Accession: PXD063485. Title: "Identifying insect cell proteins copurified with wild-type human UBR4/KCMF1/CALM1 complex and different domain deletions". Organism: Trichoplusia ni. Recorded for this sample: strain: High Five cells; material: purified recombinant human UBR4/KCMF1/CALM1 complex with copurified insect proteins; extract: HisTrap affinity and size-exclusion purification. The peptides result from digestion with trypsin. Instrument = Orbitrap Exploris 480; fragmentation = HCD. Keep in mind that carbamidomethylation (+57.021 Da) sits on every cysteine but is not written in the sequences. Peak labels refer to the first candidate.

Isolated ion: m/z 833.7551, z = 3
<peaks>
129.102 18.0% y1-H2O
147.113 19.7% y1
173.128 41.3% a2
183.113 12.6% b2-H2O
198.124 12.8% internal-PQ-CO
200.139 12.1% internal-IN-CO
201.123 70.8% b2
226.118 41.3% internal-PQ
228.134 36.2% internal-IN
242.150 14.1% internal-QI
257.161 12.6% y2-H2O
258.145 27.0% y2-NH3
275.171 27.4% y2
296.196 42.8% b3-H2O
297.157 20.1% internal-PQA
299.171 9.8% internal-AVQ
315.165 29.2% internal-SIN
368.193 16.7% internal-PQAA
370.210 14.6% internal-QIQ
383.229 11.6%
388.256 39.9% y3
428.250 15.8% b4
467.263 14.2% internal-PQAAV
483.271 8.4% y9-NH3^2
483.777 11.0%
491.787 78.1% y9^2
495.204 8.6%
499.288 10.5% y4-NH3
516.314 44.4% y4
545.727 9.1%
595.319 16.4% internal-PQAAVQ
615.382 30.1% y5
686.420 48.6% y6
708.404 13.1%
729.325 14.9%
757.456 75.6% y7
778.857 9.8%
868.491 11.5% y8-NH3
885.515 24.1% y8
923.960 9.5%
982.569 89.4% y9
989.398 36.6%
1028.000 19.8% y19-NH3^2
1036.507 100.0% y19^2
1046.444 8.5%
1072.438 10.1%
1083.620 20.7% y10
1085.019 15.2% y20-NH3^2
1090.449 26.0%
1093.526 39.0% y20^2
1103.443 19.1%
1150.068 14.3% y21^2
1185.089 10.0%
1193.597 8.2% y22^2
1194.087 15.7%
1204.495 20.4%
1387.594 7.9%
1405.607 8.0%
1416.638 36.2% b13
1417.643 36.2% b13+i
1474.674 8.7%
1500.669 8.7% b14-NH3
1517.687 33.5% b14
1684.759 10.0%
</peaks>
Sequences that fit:
- LSINPEDRMSTGDTPQAAVQIQK (99%)
Mods: none | Formula: C104H175N31O38S | Calculated monoisotopic mass: 2498.2435 Da | Intensity explained: 83% | Backbone bonds with an ion: 14 of 22 | Protein match: Cell division cycle 5-like protein (LOC113500681, A0A7E5WA39) | Order not fixed by the main ion series: P5-D13